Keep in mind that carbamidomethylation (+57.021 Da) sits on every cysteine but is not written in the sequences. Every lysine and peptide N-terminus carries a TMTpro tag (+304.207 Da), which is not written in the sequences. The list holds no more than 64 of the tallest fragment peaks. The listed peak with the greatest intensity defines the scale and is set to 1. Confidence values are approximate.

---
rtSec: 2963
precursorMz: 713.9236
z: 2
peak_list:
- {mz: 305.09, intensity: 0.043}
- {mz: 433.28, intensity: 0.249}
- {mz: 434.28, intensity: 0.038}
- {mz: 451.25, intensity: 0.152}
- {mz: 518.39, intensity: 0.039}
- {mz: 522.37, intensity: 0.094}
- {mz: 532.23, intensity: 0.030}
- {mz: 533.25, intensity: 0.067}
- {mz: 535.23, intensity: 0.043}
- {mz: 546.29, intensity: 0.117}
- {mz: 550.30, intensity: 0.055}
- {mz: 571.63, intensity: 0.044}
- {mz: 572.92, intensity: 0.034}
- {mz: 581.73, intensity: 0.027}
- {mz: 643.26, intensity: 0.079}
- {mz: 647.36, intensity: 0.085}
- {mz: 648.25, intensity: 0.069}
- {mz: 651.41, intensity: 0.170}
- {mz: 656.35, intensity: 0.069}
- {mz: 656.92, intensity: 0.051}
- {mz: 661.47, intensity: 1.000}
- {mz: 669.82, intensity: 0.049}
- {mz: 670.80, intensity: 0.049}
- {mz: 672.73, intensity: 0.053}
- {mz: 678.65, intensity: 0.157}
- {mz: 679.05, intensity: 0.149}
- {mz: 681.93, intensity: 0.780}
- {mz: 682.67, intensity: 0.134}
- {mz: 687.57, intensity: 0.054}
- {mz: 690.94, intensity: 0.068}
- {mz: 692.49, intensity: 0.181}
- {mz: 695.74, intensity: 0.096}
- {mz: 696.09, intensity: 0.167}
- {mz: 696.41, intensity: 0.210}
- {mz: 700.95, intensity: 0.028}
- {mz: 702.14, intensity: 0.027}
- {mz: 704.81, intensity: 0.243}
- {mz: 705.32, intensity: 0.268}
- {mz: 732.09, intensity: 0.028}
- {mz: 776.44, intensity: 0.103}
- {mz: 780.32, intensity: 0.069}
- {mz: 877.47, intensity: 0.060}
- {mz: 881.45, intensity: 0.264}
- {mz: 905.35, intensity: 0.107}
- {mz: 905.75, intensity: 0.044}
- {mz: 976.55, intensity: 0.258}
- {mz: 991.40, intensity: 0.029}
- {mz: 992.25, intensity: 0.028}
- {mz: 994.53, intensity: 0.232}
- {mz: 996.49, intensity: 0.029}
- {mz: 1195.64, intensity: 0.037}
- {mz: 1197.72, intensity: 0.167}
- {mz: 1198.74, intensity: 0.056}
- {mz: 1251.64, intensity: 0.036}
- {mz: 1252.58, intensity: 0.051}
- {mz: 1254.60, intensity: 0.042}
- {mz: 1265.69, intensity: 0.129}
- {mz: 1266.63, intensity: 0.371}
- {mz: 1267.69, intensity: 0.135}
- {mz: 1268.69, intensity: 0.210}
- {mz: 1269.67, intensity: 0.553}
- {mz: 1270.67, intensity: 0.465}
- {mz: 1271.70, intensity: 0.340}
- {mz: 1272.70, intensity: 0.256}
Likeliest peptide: QITEEAK
How sure: 0.99
Close rivals: none
Mods: only the fixed ones; Cleavages seen: 6 of 6; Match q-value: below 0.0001; Organism: Streptomyces formicae; Measured neutral mass: 1425.833 Da
Fragment matches: y(1) at 451.25; y(2) at 522.37; y(3) at 651.41; y(5) at 881.45; y(6) at 994.53; b(1) at 433.28; b(2) at 546.29; b(3) at 647.36; b(4) at 776.44; b(5) at 905.35; b(6) at 976.55; a(2) at 518.39; a(5) at 877.47; precursor-H2O^2 at 704.81

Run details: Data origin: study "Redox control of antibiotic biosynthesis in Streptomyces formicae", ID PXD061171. Material from Streptomyces formicae was analysed. Recorded for this sample: material: whole-cell biomass; medium: SFM agar; time: 5 days growth. The proteins had been digested by trypsin. Fragmentation by CID; spectra measured on Orbitrap Eclipse. Low-resolution MS/MS; allow 0.5 m/z on fragment masses.